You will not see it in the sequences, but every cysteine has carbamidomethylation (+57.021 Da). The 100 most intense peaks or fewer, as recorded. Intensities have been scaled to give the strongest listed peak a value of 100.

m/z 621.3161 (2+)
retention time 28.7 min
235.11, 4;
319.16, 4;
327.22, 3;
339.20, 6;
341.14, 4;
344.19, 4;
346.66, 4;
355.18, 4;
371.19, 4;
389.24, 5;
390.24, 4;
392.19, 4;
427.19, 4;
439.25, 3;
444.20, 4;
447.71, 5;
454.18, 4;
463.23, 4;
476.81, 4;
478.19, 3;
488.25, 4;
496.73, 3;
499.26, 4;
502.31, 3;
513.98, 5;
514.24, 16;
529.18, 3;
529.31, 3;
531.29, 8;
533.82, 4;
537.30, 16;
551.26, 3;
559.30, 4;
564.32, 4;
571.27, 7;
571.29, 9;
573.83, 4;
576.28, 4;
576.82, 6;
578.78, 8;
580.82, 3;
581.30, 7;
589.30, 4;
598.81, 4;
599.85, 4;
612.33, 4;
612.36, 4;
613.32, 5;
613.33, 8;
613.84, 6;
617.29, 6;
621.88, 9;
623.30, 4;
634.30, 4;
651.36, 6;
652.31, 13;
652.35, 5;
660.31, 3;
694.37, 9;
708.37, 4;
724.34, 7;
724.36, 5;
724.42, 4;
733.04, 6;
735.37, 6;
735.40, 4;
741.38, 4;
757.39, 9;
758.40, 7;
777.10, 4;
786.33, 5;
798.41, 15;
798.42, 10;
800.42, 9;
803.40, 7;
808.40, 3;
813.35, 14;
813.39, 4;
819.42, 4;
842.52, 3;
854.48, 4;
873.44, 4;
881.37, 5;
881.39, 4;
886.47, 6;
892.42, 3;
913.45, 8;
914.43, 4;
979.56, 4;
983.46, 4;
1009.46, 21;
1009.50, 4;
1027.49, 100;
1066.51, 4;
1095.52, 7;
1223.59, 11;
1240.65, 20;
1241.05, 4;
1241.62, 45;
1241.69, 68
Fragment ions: 390.24 [y(3)+], 537.30 [y(4)+], 651.36 [y(5)+], 798.42 [y(6)+], 913.45 [y(7)+], 1027.49 [y(8)+], 514.24 [y(8)++], 444.20 [b(4)+], 1095.52 [b(9)+], 1009.46 [y(8)-H2O+], 427.19 [b(4)-NH3+], 1241.62 [p+]
Match: TINDFNFKDK (secure)
Modified residues: none
Chemical formula: C56H84N14O18
Calculated monoisotopic mass: 1240.6088 Da
Matched intensity: 31%
Backbone bonds with an ion: 7 of 9
Protein match: Phosphoglycerate kinase (pgk, A0A3M7LE31)
Observed mass: 1240.618 Da
Residues whose order the peaks leave open: T1-I2, K8-D9

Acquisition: Sample origin: Chryseobacterium nematophagum. Conditions of this sample: material: culture supernatant (secreted proteins); time: overnight culture; extract: TCA precipitation. The sample was digested using trypsin. Mass spectrometer: timsTOF HT.